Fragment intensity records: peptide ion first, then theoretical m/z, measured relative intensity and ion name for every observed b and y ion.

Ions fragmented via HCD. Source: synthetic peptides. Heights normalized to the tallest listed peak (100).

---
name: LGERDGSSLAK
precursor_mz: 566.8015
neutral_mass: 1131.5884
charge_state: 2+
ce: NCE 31
mz: [147.113, 171.113, 218.150, 300.155, 331.234, 401.688, 417.227, 418.266, 456.257, 458.230, 481.749, 493.749, 505.298, 510.259, 562.320, 571.283, 628.305, 677.346, 715.337, 802.369, 833.448, 915.453, 962.490, 986.490, 1019.512]
rel: [100, 3, 92, 2, 9, 8, 12, 5, 5, 5, 2, 4, 1, 13, 14, 18, 2, 5, 7, 62, 1, 83, 2, 95, 4]
annotation: ["y1", "b2", "y2", "b3", "y3", "b8^2+", "y8^2+", "y4", "b4", "b9^2+", "y9^2+", "b10^2+", "y5", "y10^2+", "y6", "b5", "b6", "y7", "b7", "b8", "y8", "b9", "y9", "b10", "y10"]

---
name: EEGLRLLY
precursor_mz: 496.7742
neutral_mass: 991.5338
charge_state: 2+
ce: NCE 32
mz: [182.081, 259.092, 295.165, 564.350, 585.299, 677.434, 698.383, 734.456, 811.467, 863.499]
rel: [73, 6, 10, 22, 6, 6, 10, 100, 12, 11]
annotation: ["y1", "b2", "y2", "y4", "b5", "y5", "b6", "y6", "b7", "y7"]

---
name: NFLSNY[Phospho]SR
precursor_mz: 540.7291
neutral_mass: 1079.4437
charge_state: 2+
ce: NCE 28
mz: [175.119, 262.119, 262.151, 375.203, 410.173, 462.235, 483.708, 505.181, 619.224, 706.256, 819.340, 966.408]
rel: [3, 29, 3, 20, 4, 1, 1, 6, 16, 100, 93, 2]
annotation: ["y1", "b2", "y2", "b3", "y6^2+", "b4", "y7^2+", "y3", "y4", "y5", "y6", "y7"]

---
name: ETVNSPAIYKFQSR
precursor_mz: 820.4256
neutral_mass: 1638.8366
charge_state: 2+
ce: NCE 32
mz: [175.119, 231.098, 262.151, 330.166, 390.210, 444.209, 471.264, 506.782, 531.241, 537.278, 555.309, 598.825, 655.846, 665.373, 705.380, 755.904, 812.415, 828.436, 941.520, 1012.557, 1109.610, 1196.642, 1310.685, 1409.754]
rel: [4, 10, 5, 3, 6, 3, 2, 2, 6, 17, 26, 15, 16, 15, 12, 6, 6, 41, 15, 12, 100, 24, 24, 3]
annotation: ["y1", "b2", "y2", "b3", "y3", "b4", "y7^2+", "y8^2+", "b5", "y4", "y9^2+", "y10^2+", "y11^2+", "y5", "y12^2+", "y13^2+", "b8", "y6", "y7", "y8", "y9", "y10", "y11", "y12"]

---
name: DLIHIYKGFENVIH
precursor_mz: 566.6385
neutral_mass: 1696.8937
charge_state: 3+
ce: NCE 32
mz: [156.077, 229.118, 269.161, 342.202, 368.229, 379.695, 470.766, 472.253, 479.261, 482.272, 553.785, 592.345, 608.822, 610.327, 611.315, 665.843, 678.857, 715.377, 735.399, 755.409, 758.383, 771.919, 815.405, 940.525, 943.500, 1106.563, 1219.647]
rel: [100, 29, 18, 2, 2, 1, 2, 10, 20, 9, 11, 14, 2, 20, 11, 8, 41, 9, 11, 8, 4, 3, 17, 1, 5, 8, 2]
annotation: ["y1", "b2", "y2", "b3", "y3", "y6^2+", "b8^2+", "y8^2+", "b4", "y4", "y9^2+", "b5", "b10^2+", "y10^2+", "y5", "b11^2+", "y11^2+", "b12^2+", "y12^2+", "b6", "y6", "b13^2+", "y7", "b8", "y8", "y9", "y10"]

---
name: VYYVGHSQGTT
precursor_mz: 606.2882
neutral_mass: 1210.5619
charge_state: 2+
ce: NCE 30
mz: [120.066, 221.113, 263.139, 406.193, 426.202, 475.222, 493.225, 546.759, 630.284, 687.306, 786.374, 806.383, 934.442, 949.437, 991.463, 1092.511, 1112.501]
rel: [26, 12, 98, 3, 25, 10, 5, 3, 9, 46, 46, 5, 9, 100, 13, 4, 18]
annotation: ["y1", "y2", "b2", "y4", "b3", "y9^2+", "y5", "b10^2+", "y6", "y7", "y8", "b7", "b8", "y9", "b9", "b10", "y10"]

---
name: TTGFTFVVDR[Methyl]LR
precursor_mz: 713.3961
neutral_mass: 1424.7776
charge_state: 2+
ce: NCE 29
mz: [175.119, 203.103, 260.124, 458.320, 508.240, 612.348, 968.472, 1138.589, 1223.690, 1251.673]
rel: [32, 8, 8, 100, 10, 22, 20, 11, 10, 12]
annotation: ["y1", "b2", "b3", "y3", "b5", "y10^2+", "b9", "b10", "y10", "b11"]

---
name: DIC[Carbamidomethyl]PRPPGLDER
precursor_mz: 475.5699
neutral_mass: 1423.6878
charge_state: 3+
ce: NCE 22
mz: [229.118, 304.162, 389.149, 447.219, 470.254, 518.780, 598.796, 783.400, 893.430]
rel: [10, 11, 8, 2, 2, 82, 100, 2, 3]
annotation: ["b2", "y2", "b3", "b8^2+", "y8^2+", "y9^2+", "y10^2+", "y7", "b8"]

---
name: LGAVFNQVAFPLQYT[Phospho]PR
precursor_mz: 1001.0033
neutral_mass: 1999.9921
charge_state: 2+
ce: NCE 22
mz: [272.172, 453.186, 488.287, 616.249, 730.388, 829.457, 830.898, 900.494, 954.444, 1047.562, 1101.513, 1172.550, 1257.699, 1271.618]
rel: [23, 12, 5, 7, 10, 28, 7, 29, 100, 48, 46, 52, 7, 13]
annotation: ["y2", "y3", "b5", "y4", "b7", "b8", "y13^2+", "b9", "y7", "b10", "y8", "y9", "b12", "y10"]

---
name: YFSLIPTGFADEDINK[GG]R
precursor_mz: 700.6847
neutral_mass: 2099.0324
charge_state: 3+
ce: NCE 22
mz: [311.139, 398.171, 511.255, 531.300, 624.339, 639.807, 644.384, 690.331, 738.857, 759.411, 795.400, 851.942, 895.458, 968.992, 1003.480, 1074.517, 1476.708]
rel: [13, 5, 3, 2, 9, 2, 2, 1, 100, 2, 21, 5, 36, 3, 2, 1, 2]
annotation: ["b2", "b3", "b4", "y3", "b5", "y10^2+", "y4", "y11^2+", "y12^2+", "y5", "y13^2+", "y14^2+", "y15^2+", "y16^2+", "y7", "y8", "y12"]

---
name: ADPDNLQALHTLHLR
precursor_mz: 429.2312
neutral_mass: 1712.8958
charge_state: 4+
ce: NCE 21
mz: [187.071, 388.730, 445.272, 477.600, 480.791, 509.951, 513.194, 544.820, 548.294, 601.362, 639.394, 658.383, 715.897]
rel: [13, 3, 2, 1, 11, 100, 2, 4, 4, 1, 2, 4, 6]
annotation: ["b2", "y6^2+", "y7^2+", "y12^3+", "y8^2+", "y13^3+", "b5", "y9^2+", "y14^3+", "y10^2+", "y5", "y11^2+", "y12^2+"]

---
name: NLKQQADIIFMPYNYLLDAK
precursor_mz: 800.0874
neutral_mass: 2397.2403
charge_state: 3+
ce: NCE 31
mz: [147.113, 218.150, 333.177, 399.709, 446.261, 456.251, 484.288, 512.793, 548.787, 559.345, 586.327, 612.346, 614.308, 683.383, 722.408, 798.410, 800.926, 836.451, 911.495, 999.515, 1024.579, 1096.567, 1171.647, 1227.608, 1302.688, 1374.676]
rel: [4, 7, 7, 8, 9, 12, 4, 9, 30, 5, 6, 4, 8, 3, 6, 27, 12, 11, 48, 10, 28, 100, 8, 17, 5, 16]
annotation: ["y1", "y2", "y3", "b7^2+", "y4", "b8^2+", "b4", "b9^2+", "y9^2+", "y5", "b10^2+", "b5", "y10^2+", "b6", "y6", "b7", "y13^2+", "y7", "b8", "y8", "b9", "y9", "b10", "y10", "b11", "y11"]